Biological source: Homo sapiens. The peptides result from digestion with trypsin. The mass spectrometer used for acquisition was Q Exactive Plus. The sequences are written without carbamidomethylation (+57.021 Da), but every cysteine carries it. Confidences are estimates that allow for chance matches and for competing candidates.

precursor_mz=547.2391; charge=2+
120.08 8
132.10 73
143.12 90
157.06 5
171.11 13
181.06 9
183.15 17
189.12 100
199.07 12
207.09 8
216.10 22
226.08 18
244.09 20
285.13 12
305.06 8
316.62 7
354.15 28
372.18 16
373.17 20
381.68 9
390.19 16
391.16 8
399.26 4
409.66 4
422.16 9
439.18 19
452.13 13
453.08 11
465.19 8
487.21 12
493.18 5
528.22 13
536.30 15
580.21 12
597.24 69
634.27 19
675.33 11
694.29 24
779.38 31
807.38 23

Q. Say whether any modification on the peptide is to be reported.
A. Yes, this peptide has phosphorylation on S5.

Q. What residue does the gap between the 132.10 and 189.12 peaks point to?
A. Taking the difference yields 57.02, in agreement with glycine (G), residue mass 57.02.

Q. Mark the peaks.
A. 132.10 is y1, 189.12 is y2, 399.26 is y4, 244.09 is b2, 391.16 is b3, 528.22 is b4, 171.11 is y2-H2O, 226.08 is b2-H2O, 597.24 is b5-H3PO4, 694.29 is b6-H3PO4, 807.38 is b7-H3PO4, 216.10 is a2, 285.13 is internal-FH, 305.06 is internal-HS(+79.97), 452.13 is internal-FHS(+79.97), 120.08 is F immonium

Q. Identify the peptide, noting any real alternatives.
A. NEFHS(+79.97)PIGL
Confidence: 99%
Runners-up: n/a